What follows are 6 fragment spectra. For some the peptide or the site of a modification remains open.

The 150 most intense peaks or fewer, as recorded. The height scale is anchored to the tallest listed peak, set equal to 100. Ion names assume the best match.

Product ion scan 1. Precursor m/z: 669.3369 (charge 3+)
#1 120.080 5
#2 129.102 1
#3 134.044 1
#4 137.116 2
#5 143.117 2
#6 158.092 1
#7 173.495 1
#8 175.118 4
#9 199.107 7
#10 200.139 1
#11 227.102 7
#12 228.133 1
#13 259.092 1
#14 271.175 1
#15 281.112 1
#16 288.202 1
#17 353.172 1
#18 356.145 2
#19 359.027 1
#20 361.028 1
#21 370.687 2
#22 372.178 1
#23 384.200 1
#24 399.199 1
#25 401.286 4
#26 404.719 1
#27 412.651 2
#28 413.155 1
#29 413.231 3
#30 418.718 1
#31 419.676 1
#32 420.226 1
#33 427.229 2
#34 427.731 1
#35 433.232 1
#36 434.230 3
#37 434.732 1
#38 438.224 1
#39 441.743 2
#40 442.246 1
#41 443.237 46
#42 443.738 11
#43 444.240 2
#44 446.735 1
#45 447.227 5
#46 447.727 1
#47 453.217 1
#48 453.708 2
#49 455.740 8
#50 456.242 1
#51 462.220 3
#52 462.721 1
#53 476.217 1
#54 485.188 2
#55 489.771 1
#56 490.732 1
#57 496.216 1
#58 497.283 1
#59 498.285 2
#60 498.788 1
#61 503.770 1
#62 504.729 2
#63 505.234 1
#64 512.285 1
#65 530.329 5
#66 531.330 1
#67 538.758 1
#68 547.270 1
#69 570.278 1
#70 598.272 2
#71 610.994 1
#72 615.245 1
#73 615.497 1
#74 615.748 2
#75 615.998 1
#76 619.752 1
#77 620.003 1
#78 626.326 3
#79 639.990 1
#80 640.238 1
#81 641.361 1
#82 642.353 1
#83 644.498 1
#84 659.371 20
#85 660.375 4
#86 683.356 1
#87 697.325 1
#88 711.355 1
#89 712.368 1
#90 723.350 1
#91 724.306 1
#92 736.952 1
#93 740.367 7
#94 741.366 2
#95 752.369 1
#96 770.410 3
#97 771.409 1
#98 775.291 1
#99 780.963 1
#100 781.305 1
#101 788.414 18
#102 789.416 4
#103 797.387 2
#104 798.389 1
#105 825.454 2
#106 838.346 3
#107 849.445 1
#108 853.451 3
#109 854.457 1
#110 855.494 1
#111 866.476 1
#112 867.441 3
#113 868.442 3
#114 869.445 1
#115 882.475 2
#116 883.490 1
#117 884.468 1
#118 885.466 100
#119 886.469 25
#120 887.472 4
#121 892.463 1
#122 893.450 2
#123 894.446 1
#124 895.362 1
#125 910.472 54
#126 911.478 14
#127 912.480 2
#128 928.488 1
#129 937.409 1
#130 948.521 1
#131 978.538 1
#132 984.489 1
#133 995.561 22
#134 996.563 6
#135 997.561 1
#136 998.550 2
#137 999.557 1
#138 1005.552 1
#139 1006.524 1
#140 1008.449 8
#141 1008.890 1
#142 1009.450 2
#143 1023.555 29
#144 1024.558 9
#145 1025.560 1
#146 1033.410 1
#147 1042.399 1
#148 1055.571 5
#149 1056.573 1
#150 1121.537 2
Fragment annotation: 158.092 (y1-NH3) | 175.118 (y1) | 199.107 (internal PE-CO) | 200.139 (internal NL-CO) | 227.102 (internal PE) | 228.133 (internal NL) | 259.092 (internal EE) | 271.175 (y2-NH3) | 288.202 (y2) | 356.145 (internal PEE) | 370.687 (b7-H3PO4²⁺) | 372.178 (internal EEL) | 384.200 (b4-H3PO4) | 401.286 (y3) | 419.676 (b7²⁺) | 427.229 (b8-H3PO4²⁺) | 427.731 (b8-H3PO4²⁺ 13C) | 434.230 (y7-H2O²⁺) | 434.732 (y7-H2O²⁺ 13C) | 443.237 (y7²⁺) | 443.738 (y7²⁺ 13C) | 444.240 (y7²⁺ 13C2) | 455.740 (b9-H3PO4²⁺) | 456.242 (b9-H3PO4²⁺ 13C) | 476.217 (b8²⁺) | 485.188 (internal PEEE) | 496.216 (b9-NH3²⁺) | 497.283 (b5-H3PO4) | 504.729 (b9²⁺) | 505.234 (b9²⁺ 13C) | 512.285 (b10-H3PO4²⁺) | 530.329 (y4) | 531.330 (y4 13C) | 598.272 (internal PEEEL) | 626.326 (b6-H3PO4) | 641.361 (y5-H2O) | 642.353 (y5-H2O 13C) | 659.371 (y5) | 660.375 (y5 13C) | 711.355 (internal PEEELL) | 712.368 (internal PEEELL 13C) | 724.306 (b6) | 740.367 (b7-H3PO4) | 741.366 (b7-H3PO4 13C) | 770.410 (y6-H2O) | 771.409 (y6-H2O 13C) | 788.414 (y6) | 789.416 (y6 13C) | 838.346 (b7) | 853.451 (b8-H3PO4) | 854.457 (b8-H3PO4 13C) | 868.442 (y7-NH3) | 869.445 (y7-NH3 13C) | 885.466 (y7) | 886.469 (y7 13C) | 887.472 (y7 13C2) | 910.472 (b9-H3PO4) | 911.478 (b9-H3PO4 13C) | 912.480 (b9-H3PO4 13C2) | 998.550 (y8) | 999.557 (y8 13C) | 1008.449 (b9) | 1009.450 (b9 13C) | 1023.555 (b10-H3PO4) | 1024.558 (b10-H3PO4 13C) | 1025.560 (b10-H3PO4 13C2) | 1055.571 (y9) | 1056.573 (y9 13C) | 1121.537 (b10)
Potential peptides: {"AS[Phospho]SRLENLGIPEEELLR": 0.65, "ASS[Phospho]RLENLGIPEEELLR": 0.30}
The doubt is over which residue is modified.
Protein match: Protein Dr1 (DR1, Q01658)

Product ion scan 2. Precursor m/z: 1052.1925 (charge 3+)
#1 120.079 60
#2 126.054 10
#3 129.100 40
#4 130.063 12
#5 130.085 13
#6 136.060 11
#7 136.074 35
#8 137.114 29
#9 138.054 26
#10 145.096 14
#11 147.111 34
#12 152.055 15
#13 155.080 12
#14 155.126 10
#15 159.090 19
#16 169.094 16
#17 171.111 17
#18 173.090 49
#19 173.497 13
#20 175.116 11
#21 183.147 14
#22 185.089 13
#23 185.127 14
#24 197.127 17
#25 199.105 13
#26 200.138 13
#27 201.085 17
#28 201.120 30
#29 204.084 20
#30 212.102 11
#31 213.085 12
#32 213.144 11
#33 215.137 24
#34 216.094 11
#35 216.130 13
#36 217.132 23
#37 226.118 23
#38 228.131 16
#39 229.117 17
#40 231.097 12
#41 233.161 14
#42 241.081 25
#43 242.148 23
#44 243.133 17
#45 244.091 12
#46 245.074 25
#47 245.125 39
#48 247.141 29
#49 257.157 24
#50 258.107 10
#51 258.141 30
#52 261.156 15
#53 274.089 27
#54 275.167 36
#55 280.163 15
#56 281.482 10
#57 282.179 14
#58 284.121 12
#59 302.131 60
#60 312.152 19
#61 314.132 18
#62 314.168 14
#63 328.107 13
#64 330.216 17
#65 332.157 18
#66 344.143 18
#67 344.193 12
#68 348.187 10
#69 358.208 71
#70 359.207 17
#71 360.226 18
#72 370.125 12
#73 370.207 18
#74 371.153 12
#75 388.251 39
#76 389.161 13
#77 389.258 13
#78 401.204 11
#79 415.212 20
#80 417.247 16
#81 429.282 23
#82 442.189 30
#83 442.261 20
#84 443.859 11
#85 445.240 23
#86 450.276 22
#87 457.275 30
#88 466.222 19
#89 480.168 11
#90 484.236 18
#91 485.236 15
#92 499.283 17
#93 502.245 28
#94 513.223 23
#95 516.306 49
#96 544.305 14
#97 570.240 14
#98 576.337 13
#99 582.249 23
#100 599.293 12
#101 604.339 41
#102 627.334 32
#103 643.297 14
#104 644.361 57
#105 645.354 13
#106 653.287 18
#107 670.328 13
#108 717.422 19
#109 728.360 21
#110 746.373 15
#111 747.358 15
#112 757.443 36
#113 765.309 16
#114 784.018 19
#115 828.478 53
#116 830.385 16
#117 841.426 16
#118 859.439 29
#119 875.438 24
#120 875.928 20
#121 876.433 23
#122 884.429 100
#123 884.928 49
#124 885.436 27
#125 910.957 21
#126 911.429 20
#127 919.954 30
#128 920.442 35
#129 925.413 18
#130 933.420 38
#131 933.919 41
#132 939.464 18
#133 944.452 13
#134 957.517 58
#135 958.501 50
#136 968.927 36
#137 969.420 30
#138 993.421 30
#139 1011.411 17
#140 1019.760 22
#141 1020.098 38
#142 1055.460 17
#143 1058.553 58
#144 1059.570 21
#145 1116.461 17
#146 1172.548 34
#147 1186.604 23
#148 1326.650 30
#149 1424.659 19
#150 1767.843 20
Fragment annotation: 120.079 (F immonium) | 129.100 (y1-H2O) | 130.085 (y1-NH3) | 145.096 (a2) | 147.111 (y1) | 155.080 (b2-H2O) | 169.094 (internal AP) | 171.111 (internal PT-CO) | 173.090 (b2) | 185.089 (internal SP) | 185.127 (internal IA) | 199.105 (internal PT) | 201.085 (internal AE) | 201.120 (internal LS) | 213.085 (internal TE-H2O) | 215.137 (internal EL-CO) | 216.094 (internal DQ-CO) | 217.132 (internal PF-CO) | 231.097 (internal TE) | 233.161 (internal FI-CO) | 242.148 (internal LQ) | 243.133 (internal EL) | 244.091 (internal DQ) | 245.125 (internal PF) | 247.141 (internal VF) | 257.157 (y2-H2O) | 258.141 (y2-NH3) | 261.156 (internal FI) | 275.167 (y2) | 282.179 (internal IAP) | 284.121 (b3-H2O) | 302.131 (b3) | 314.132 (internal PTD) | 314.168 (y5-NH3²⁺) | 332.157 (internal SPF) | 358.208 (internal PFI) | 359.207 (internal PFI 13C) | 360.226 (internal FIV) | 370.207 (internal LQQ) | 388.251 (y3) | 389.258 (y3 13C) | 415.212 (b4) | 442.189 (internal PTDQ) | 445.240 (internal LSPF) | 457.275 (internal PFIV) | 484.236 (b5-H2O) | 499.283 (y4-NH3) | 502.245 (b5) | 516.306 (y4) | 599.293 (b6) | 604.339 (internal PFIVF) | 627.334 (y5-NH3) | 644.361 (y5) | 645.354 (y5 13C) | 717.422 (internal PFIVFI) | 728.360 (b7-H2O) | 746.373 (b7) | 757.443 (y6) | 828.478 (y7) | 841.426 (b8-H2O) | 859.439 (b8) | 884.429 (y16-H3PO4²⁺) | 884.928 (y16-H3PO4²⁺ 13C) | 885.436 (y16-H3PO4²⁺ 13C2) | 919.954 (y17-H3PO4²⁺) | 920.442 (y17-H3PO4²⁺ 13C) | 933.420 (y16²⁺) | 933.919 (y16²⁺ 13C) | 957.517 (y8) | 958.501 (b9) | 968.927 (y17²⁺) | 969.420 (y17²⁺ 13C) | 1058.553 (y9) | 1059.570 (y9 13C) | 1186.604 (y10) | 1424.659 (y12) | 1767.843 (y16-H3PO4)
Potential peptides: {"TAELSPFIVFIAPTDQGT[Phospho]QTEALQQLQK": 0.90, "TAELSPFIVFIAPT[Phospho]DQGTQTEALQQLQK": 0.05}
The doubt is over which residue is modified.
Formula: C138H221N34O48P | Mass error: -2.5 ppm | Protein match: 55 kDa erythrocyte membrane protein (MPP1, Q00013)

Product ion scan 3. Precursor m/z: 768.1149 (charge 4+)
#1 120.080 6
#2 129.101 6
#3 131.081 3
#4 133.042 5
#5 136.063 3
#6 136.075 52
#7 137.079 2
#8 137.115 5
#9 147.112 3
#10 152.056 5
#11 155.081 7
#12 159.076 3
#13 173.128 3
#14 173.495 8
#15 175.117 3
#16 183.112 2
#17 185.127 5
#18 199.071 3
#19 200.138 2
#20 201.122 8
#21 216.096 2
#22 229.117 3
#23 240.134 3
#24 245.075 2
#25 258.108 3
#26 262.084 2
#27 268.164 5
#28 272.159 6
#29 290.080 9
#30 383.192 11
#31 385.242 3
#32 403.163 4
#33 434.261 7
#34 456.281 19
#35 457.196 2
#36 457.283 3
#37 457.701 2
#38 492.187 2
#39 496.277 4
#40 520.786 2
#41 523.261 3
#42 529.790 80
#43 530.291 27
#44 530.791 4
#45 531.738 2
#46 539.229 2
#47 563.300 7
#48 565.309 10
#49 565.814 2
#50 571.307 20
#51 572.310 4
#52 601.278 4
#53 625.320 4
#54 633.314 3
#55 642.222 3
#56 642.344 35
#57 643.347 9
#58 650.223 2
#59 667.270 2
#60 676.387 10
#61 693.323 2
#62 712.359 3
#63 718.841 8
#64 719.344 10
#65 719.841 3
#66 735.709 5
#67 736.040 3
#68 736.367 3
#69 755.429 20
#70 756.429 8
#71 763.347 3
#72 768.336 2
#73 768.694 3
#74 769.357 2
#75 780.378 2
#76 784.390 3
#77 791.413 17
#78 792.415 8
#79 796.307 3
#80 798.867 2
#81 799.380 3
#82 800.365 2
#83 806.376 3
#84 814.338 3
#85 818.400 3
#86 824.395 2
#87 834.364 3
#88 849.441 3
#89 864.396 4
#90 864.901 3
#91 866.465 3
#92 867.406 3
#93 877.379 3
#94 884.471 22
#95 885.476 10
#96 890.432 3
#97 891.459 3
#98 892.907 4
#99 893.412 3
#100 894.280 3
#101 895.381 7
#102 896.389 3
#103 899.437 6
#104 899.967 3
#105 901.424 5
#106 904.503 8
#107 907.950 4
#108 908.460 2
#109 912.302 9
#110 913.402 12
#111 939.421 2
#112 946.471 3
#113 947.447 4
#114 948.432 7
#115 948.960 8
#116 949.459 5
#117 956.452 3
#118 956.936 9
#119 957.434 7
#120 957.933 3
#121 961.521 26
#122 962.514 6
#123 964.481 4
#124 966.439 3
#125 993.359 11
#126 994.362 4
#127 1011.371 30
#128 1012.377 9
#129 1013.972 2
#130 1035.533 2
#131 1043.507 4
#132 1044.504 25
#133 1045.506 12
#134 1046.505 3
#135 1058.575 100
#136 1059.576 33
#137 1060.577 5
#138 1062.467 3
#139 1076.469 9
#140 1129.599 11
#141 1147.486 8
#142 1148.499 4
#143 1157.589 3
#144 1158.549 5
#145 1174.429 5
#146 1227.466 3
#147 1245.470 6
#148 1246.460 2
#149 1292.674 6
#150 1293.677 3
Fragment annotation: 133.042 (C(cam) immonium) | 173.128 (a2) | 183.112 (b2-H2O) | 185.127 (y1) | 201.122 (b2) | 258.108 (internal ADA) | 272.159 (y2) | 385.242 (y3) | 403.163 (internal IC[Carbamidomethyl]E) | 456.281 (y4) | 457.283 (y4 13C) | 531.738 (b9²⁺) | 571.307 (y5) | 572.310 (y5 13C) | 625.320 (y6-NH3) | 642.344 (y6) | 643.347 (y6 13C) | 755.429 (y7) | 756.429 (y7 13C) | 800.365 (b14²⁺) | 864.396 (b16²⁺) | 864.901 (b16²⁺ 13C) | 866.465 (y8-H2O) | 884.471 (y8) | 885.476 (y8 13C) | 892.907 (b17²⁺) | 893.412 (b17²⁺ 13C) | 907.950 (b18-H3PO4²⁺) | 908.460 (b18-H3PO4²⁺ 13C) | 956.936 (b18²⁺) | 957.434 (b18²⁺ 13C) | 957.933 (b18²⁺ 13C2) | 964.481 (b9-H3PO4) | 1044.504 (y9) | 1045.506 (y9 13C) | 1046.505 (y9 13C2) | 1062.467 (b9) | 1157.589 (y10)
Potential peptides: {"LSSS[Phospho]K[Label:13C(6)15N(2)]ENLDASK[Label:13C(6)15N(2)]ENGAGQIC[Carbamidomethyl]ELADALSR[Label:13C(6)15N(4)]": 0.45, "LSS[Phospho]SK[Label:13C(6)15N(2)]ENLDASK[Label:13C(6)15N(2)]ENGAGQIC[Carbamidomethyl]ELADALSR[Label:13C(6)15N(4)]": 0.40, "LS[Phospho]SSK[Label:13C(6)15N(2)]ENLDASK[Label:13C(6)15N(2)]ENGAGQIC[Carbamidomethyl]ELADALSR[Label:13C(6)15N(4)]": 0.10}
The doubt is over which residue is modified.
Protein match: Ubiquitin carboxyl-terminal hydrolase 32 (USP32, Q8NFA0)

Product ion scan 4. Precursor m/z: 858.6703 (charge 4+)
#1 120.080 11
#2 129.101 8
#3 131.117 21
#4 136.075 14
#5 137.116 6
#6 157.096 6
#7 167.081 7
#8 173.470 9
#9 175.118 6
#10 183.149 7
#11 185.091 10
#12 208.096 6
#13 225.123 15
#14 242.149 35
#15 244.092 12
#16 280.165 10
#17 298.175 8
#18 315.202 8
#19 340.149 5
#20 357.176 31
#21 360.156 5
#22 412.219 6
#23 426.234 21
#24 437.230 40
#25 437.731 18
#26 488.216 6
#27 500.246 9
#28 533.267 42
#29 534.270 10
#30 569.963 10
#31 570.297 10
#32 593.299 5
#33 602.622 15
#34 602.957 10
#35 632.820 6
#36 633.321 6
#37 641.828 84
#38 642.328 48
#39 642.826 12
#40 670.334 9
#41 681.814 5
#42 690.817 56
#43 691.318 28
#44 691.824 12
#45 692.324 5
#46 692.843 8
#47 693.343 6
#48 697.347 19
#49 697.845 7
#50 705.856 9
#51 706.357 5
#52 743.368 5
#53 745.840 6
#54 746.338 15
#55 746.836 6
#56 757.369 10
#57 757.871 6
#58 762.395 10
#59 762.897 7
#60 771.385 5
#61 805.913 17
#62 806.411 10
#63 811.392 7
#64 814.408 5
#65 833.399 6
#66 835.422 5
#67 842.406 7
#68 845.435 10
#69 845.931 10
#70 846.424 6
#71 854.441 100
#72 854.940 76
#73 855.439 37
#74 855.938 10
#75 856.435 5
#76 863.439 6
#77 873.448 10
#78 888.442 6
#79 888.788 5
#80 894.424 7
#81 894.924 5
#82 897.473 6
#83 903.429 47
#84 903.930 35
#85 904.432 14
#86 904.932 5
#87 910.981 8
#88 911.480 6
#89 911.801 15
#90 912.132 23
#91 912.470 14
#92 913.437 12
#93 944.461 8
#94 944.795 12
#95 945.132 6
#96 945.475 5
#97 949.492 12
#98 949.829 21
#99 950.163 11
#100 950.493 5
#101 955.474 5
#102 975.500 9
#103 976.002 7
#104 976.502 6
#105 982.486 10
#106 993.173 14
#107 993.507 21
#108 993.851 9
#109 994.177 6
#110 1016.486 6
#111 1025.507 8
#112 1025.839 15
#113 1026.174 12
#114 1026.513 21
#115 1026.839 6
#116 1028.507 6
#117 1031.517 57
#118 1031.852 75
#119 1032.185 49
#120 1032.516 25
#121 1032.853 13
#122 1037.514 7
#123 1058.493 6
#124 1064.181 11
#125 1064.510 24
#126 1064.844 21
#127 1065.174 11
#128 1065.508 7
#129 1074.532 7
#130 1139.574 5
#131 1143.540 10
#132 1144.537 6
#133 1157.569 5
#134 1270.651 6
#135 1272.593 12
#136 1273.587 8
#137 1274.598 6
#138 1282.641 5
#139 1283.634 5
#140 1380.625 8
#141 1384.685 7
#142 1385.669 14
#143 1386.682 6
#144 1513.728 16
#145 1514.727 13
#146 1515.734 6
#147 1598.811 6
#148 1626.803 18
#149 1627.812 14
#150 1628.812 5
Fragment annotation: 129.101 (internal VG-CO) | 157.096 (internal VG) | 167.081 (internal PS-H2O) | 175.118 (y1) | 185.091 (internal PS) | 225.123 (b2-NH3) | 242.149 (b2) | 244.092 (internal QD) | 280.165 (internal LPS-H2O) | 298.175 (internal LPS) | 340.149 (b3-NH3) | 357.176 (b3) | 360.156 (internal DML) | 412.219 (internal QPSV) | 426.234 (internal PSLQ) | 437.230 (y8²⁺) | 437.731 (y8²⁺ 13C) | 488.216 (b4) | 500.246 (y10-H3PO4²⁺) | 533.267 (y5) | 534.270 (y5 13C) | 593.299 (y12-H3PO4²⁺) | 602.622 (y17³⁺) | 602.957 (y17³⁺ 13C) | 641.828 (y13-H3PO4²⁺) | 642.328 (y13-H3PO4²⁺ 13C) | 642.826 (y13-H3PO4²⁺ 13C2) | 681.814 (y13-H2O²⁺) | 690.817 (y13²⁺) | 691.318 (y13²⁺ 13C) | 691.824 (y13²⁺ 13C2) | 692.324 (y13²⁺ 13C3) | 692.843 (b12²⁺) | 693.343 (b12²⁺ 13C) | 705.856 (y14-H3PO4²⁺) | 706.357 (y14-H3PO4²⁺ 13C) | 745.840 (y14-H2O²⁺) | 746.338 (y14-NH3²⁺) | 746.836 (y14-NH3²⁺ 13C) | 757.369 (b13²⁺) | 757.871 (b13²⁺ 13C) | 762.395 (y15-H3PO4²⁺) | 762.897 (y15-H3PO4²⁺ 13C) | 805.913 (y16-H3PO4²⁺) | 806.411 (y16-H3PO4²⁺ 13C) | 811.392 (y15²⁺) | 873.448 (y8) | 894.424 (y17-H2O²⁺) | 894.924 (y17-H2O²⁺ 13C) | 903.429 (y17²⁺) | 903.930 (y17²⁺ 13C) | 904.432 (y17²⁺ 13C2) | 904.932 (y17²⁺ 13C3) | 910.981 (y18-H3PO4²⁺) | 911.480 (y18-H3PO4²⁺ 13C) | 944.461 (y26³⁺) | 944.795 (y26³⁺ 13C) | 945.132 (y26³⁺ 13C2) | 945.475 (y26³⁺ 13C3) | 975.500 (y19-H3PO4²⁺) | 976.002 (y19-H3PO4²⁺ 13C) | 976.502 (y19-H3PO4²⁺ 13C2) | 1028.507 (b28³⁺) | 1064.181 (y29³⁺) | 1064.510 (y29³⁺ 13C) | 1064.844 (y29³⁺ 13C2) | 1065.174 (y29³⁺ 13C3) | 1282.641 (y13-H3PO4) | 1283.634 (y13-H3PO4 13C) | 1380.625 (y13) | 1384.685 (b12) | 1513.728 (b13) | 1514.727 (b13 13C) | 1515.734 (b13 13C2) | 1598.811 (a14) | 1626.803 (b14) | 1627.812 (b14 13C) | 1628.812 (b14 13C2)
Potential peptides: {"LQDMLANLRDVDELPSLQPSVGS[Phospho]PSRPSSSR": 0.95}
Formula: C140H236N43O53PS | Mass error: -0.9 ppm | Protein match: Striatin (STRN, O43815)

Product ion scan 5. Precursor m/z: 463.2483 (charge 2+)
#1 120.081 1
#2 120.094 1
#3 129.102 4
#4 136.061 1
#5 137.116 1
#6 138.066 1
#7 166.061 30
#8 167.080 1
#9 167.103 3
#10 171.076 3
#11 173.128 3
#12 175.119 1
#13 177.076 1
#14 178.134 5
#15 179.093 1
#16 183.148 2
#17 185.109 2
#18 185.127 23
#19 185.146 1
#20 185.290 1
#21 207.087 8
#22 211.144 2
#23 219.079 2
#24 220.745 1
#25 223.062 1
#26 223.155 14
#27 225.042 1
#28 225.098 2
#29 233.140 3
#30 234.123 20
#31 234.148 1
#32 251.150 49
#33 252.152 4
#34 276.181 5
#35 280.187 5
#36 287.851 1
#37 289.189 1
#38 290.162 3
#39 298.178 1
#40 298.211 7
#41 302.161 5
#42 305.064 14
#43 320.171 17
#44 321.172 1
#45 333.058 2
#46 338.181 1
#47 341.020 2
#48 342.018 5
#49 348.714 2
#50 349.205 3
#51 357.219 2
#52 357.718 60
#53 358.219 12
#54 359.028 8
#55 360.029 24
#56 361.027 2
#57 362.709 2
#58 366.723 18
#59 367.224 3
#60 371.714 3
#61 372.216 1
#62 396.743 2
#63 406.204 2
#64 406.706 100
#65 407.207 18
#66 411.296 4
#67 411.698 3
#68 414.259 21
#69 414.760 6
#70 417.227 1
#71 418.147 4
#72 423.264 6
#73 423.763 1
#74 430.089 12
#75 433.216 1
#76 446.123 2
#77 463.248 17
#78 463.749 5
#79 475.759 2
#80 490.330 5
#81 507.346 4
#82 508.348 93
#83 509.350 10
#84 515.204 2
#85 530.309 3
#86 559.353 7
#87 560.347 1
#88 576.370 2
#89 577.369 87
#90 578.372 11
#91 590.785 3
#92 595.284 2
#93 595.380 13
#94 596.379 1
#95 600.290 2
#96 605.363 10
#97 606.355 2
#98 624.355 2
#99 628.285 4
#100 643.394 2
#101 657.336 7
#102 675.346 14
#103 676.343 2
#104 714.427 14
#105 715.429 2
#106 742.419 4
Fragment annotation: 183.148 (internal PI-CO) | 185.127 (y1) | 211.144 (internal PI) | 223.155 (a2) | 233.140 (b2-H2O) | 251.150 (b2) | 252.152 (b2 13C) | 289.189 (y5-H3PO4²⁺) | 298.211 (y2) | 305.064 (internal HS[Phospho]) | 320.171 (b3-H3PO4) | 321.172 (b3-H3PO4 13C) | 357.718 (y6-H3PO4²⁺) | 358.219 (y6-H3PO4²⁺ 13C) | 406.706 (y6²⁺) | 407.207 (y6²⁺ 13C) | 411.296 (y3) | 414.259 (parent-H3PO4²⁺) | 414.760 (parent-H3PO4²⁺ 13C) | 417.227 (b4-H3PO4) | 418.147 (b3) | 463.248 (parent²⁺) | 463.749 (parent²⁺ 13C) | 490.330 (y4-H2O) | 508.348 (y4) | 509.350 (y4 13C) | 515.204 (b4) | 530.309 (b5-H3PO4) | 577.369 (y5-H3PO4) | 578.372 (y5-H3PO4 13C) | 600.290 (a5) | 628.285 (b5) | 643.394 (b6-H3PO4) | 657.336 (y5-H2O) | 675.346 (y5) | 676.343 (y5 13C) | 714.427 (y6-H3PO4) | 715.429 (y6-H3PO4 13C)
Potential peptides: {"IHS[Phospho]PIIR[Label:13C(6)15N(4)]": 0.99}
Formula: C32[13C]6H67N8[15N]4O12P | Mass error: -0.1 ppm | Protein match: Bromodomain-containing protein 4 (BRD4, O60885)

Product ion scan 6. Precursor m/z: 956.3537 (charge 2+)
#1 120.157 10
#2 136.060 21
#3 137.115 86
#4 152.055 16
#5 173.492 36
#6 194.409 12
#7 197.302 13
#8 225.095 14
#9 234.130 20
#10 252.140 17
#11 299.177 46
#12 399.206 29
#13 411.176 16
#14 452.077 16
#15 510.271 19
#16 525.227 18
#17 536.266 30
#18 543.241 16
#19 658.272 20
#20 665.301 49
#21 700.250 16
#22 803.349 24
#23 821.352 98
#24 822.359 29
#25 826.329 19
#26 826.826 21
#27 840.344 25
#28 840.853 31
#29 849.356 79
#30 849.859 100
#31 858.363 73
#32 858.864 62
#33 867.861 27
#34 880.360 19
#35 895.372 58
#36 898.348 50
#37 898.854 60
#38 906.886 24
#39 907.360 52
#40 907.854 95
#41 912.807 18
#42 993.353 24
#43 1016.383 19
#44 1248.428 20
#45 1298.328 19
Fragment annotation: 299.177 (y3) | 399.206 (b3) | 525.227 (y5-H2O) | 536.266 (b4) | 543.241 (y5) | 658.272 (y6) | 665.301 (b5) | 821.352 (b7-H3PO4) | 822.359 (b7-H3PO4 13C) | 826.329 (b14-H3PO4²⁺) | 826.826 (b14-H3PO4²⁺ 13C) | 895.372 (y9-H3PO4) | 907.360 (parent-H3PO4²⁺) | 907.854 (parent-H3PO4²⁺ 13C) | 993.353 (y9) | 1016.383 (b8)
Potential peptides: {"K[Label:13C(6)15N(2)]FDHESS[Phospho]PGT[Phospho]DEDK[Label:13C(6)15N(2)]SG": 0.85, "K[Label:13C(6)15N(2)]FDHES[Phospho]SPGT[Phospho]DEDK[Label:13C(6)15N(2)]SG": 0.10}
The doubt is over which residue is modified.
Formula: C59[13C]12H108N16[15N]4O37P2 | Mass error: -0.8 ppm | Protein match: Peptidyl-prolyl cis-trans isomerase G (PPIG, Q13427)

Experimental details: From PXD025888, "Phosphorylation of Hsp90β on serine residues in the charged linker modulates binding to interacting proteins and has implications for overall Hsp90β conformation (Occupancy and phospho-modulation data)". The material is from Homo sapiens. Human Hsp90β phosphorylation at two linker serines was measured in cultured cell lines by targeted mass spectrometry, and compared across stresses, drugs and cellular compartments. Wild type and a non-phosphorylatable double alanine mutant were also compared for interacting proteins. Instrument = Orbitrap Fusion.